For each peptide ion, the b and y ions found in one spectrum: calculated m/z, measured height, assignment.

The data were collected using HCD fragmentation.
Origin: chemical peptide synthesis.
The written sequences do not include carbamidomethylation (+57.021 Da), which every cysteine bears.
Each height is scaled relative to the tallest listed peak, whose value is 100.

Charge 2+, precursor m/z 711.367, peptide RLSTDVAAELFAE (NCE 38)
148.060 24 y1
219.098 24 y2
270.192 1 b2
336.687 3 b6²⁺
357.224 1 b3
366.166 4 y3
372.206 17 b7²⁺
407.725 11 b8²⁺
458.272 1 b4
472.246 3 b9²⁺
479.250 1 y4
573.299 23 b5
672.367 17 b6
743.405 31 b7
814.442 28 b8
943.484 100 b9
1056.568 31 b10
1203.637 5 b11
1274.674 1 b12

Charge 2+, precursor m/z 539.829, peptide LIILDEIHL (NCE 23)
132.102 1 y1
227.175 56 b2
269.161 7 y2
340.259 15 b3
370.203 1 y6²⁺
382.245 2 y3
426.745 16 y7²⁺
453.344 3 b4
474.282 1 b8²⁺
483.287 2 y8²⁺
511.287 3 y4
568.370 1 b5
626.314 24 y5
697.413 1 b6
739.398 39 y6
810.497 1 b7
852.483 100 y7
947.556 1 b8
965.567 4 y8

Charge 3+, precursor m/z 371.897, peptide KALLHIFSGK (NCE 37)
147.113 45 y1
200.139 3 b2
204.134 73 y2
282.187 4 b5²⁺
291.166 100 y3
313.223 10 b3
344.692 32 y6²⁺
401.235 5 y7²⁺
426.307 17 b4
438.235 84 y4
457.777 1 y8²⁺
551.319 36 y5
563.366 22 b5
676.450 1 b6
688.378 16 y6
801.462 5 y7

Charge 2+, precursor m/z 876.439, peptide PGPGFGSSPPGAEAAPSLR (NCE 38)
155.081 65 b2
175.119 62 y1
309.156 25 b4
472.288 26 y4
484.762 13 y10²⁺
533.288 26 y11²⁺
543.325 15 y5
614.362 23 y6
743.405 10 y7
871.463 15 y9
968.516 53 y10
1065.569 100 y11
1152.601 26 y12
1239.633 20 y13
1296.654 35 y14
1500.744 10 y16

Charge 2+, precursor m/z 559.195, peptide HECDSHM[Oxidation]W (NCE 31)
205.097 5 y1
267.109 35 b2
352.133 29 y2
383.632 100 b6²⁺
427.139 2 b3
457.150 58 b7²⁺
489.191 4 y3
542.166 22 b4
576.224 8 y4
629.198 22 b5
691.250 2 y5
766.257 27 b6
851.281 13 y6
913.293 2 b7
980.324 9 y7

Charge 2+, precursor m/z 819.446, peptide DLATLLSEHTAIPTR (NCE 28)
175.119 6 y1
229.118 20 b2
300.155 19 b3
373.219 100 y3
398.227 1 y7²⁺
401.203 26 b4
486.303 21 y4
506.265 6 y9²⁺
514.287 19 b5
557.341 16 y5
562.807 13 y10²⁺
619.349 17 y11²⁺
627.371 13 b6
658.388 23 y6
669.872 34 y12²⁺
705.391 30 y13²⁺
714.403 4 b7
761.933 8 y14²⁺
795.447 36 y7
843.446 1 b8
924.490 25 y8
980.505 11 b9
1011.522 86 y9
1081.552 9 b10
1124.606 55 y10
1152.589 12 b11
1237.690 23 y11
1265.674 37 b12
1338.738 11 y12
1409.775 3 y13

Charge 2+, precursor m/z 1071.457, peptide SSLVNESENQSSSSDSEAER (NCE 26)
175.119 20 y1
288.155 51 b3
304.162 13 y2
375.199 32 y3
387.224 28 b4
501.267 9 b5
504.241 10 y4
591.273 30 y5
630.309 25 b6
706.300 21 y6
717.341 8 b7
756.806 2 y14²⁺
793.332 29 y7
821.327 3 y15²⁺
846.384 8 b8
878.349 22 y16²⁺
880.364 44 y8
927.883 16 y17²⁺
960.427 8 b9
967.396 59 y9
984.425 7 y18²⁺
1054.428 100 y10
1088.485 19 b10
1175.517 8 b11
1182.487 28 y11
1262.550 3 b12
1296.530 55 y12
1425.572 31 y13
1512.604 67 y14
1551.641 5 b15
1641.647 19 y15
1755.690 41 y16
1767.715 2 b17
1854.758 5 y17

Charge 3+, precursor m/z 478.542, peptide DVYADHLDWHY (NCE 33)
182.081 62 y1
215.103 32 b2
319.140 72 y2
435.698 56 y6²⁺
493.212 53 y7²⁺
505.219 50 y3
528.730 96 y8²⁺
610.262 100 y9²⁺
620.246 36 y4
733.330 40 y5
870.389 25 y6
985.416 23 y7
1056.453 8 y8

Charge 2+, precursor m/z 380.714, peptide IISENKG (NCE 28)
204.134 33 y2
227.175 16 b2
318.177 46 y3
447.220 7 y4
534.252 100 y5
647.336 25 y6

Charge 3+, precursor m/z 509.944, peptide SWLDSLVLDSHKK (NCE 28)
147.113 2 y1
250.153 1 y4²⁺
274.119 34 b2
275.208 1 y2
307.666 1 y5²⁺
364.208 2 y6²⁺
387.203 1 b3
413.743 2 y7²⁺
470.285 2 y8²⁺
499.299 4 y4
502.230 1 b4
513.801 12 y9²⁺
571.314 24 y10²⁺
589.262 1 b5
614.326 7 y5
627.856 100 y11²⁺
702.346 1 b6
720.896 4 y12²⁺
727.410 13 y6
801.414 1 b7
826.478 7 y7
939.562 1 y8
1026.594 2 y9
1141.621 1 y10
1254.705 1 y11

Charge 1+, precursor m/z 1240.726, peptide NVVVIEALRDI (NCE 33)
214.119 42 b2
313.187 100 b3
403.230 13 y3
412.255 87 b4
516.314 9 y4
525.340 20 b5
587.351 59 y5
725.419 20 b7
994.604 29 b9
1109.631 39 b10

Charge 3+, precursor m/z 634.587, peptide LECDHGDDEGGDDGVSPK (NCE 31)
147.113 22 y1
243.134 62 b2
244.166 100 y2
331.198 63 y3
387.685 4 y8²⁺
414.153 4 b7²⁺
416.196 4 y9²⁺
430.266 6 y4
471.667 22 b8²⁺
487.287 54 y5
536.188 10 b9²⁺
564.699 6 b10²⁺
602.314 50 y6
650.723 7 b12²⁺
692.784 21 y14²⁺
717.341 26 y7
750.298 16 y15²⁺
774.363 49 y8
827.299 7 b7
830.313 99 y16²⁺
831.384 79 y9
894.834 69 y17²⁺
942.326 19 b8
960.427 11 y10
1071.368 12 b9
1247.502 9 y13
1472.487 5 b14

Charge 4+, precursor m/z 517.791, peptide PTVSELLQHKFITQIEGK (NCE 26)
147.113 9 y1
199.108 42 b2
204.134 57 y2
223.634 4 y4²⁺
287.663 4 y5²⁺
298.176 10 b3
333.177 23 y3
338.187 16 y6²⁺
385.208 5 b4
394.729 1 y7²⁺
400.896 8 y10³⁺
427.571 7 b11³⁺
443.582 7 y11³⁺
446.261 56 y4
465.266 17 b12³⁺
468.263 4 y8²⁺
481.277 14 y12³⁺
498.949 17 b13³⁺
503.272 8 b9²⁺
514.251 41 b5
518.972 27 y13³⁺
532.311 24 y9²⁺
541.635 27 b14³⁺
561.986 4 y14³⁺
567.319 13 b10²⁺
574.320 43 y5
579.330 8 b15³⁺
590.996 40 y15³⁺
600.840 76 y10²⁺
622.344 16 b16³⁺
624.019 100 y16³⁺
627.335 68 b6
640.854 22 b11²⁺
641.351 20 b17³⁺
657.702 72 y17³⁺
664.870 49 y11²⁺
675.367 58 y6
697.396 21 b12²⁺
721.412 37 y12²⁺
740.419 8 b7
747.919 6 b13²⁺
777.954 16 y13²⁺
788.451 9 y7
811.949 12 b14²⁺
842.475 12 y14²⁺
868.477 8 b8
868.491 8 b15²⁺
885.991 63 y15²⁺
935.520 14 y8
935.525 14 y16²⁺
1063.615 4 y9

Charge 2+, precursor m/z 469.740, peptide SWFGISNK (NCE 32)
147.113 6 y1
261.156 16 y2
274.119 62 b2
333.184 2 y6²⁺
348.188 32 y3
421.187 1 b3
461.272 8 y4
478.208 2 b4
518.293 45 y5
665.362 100 y6
851.441 2 y7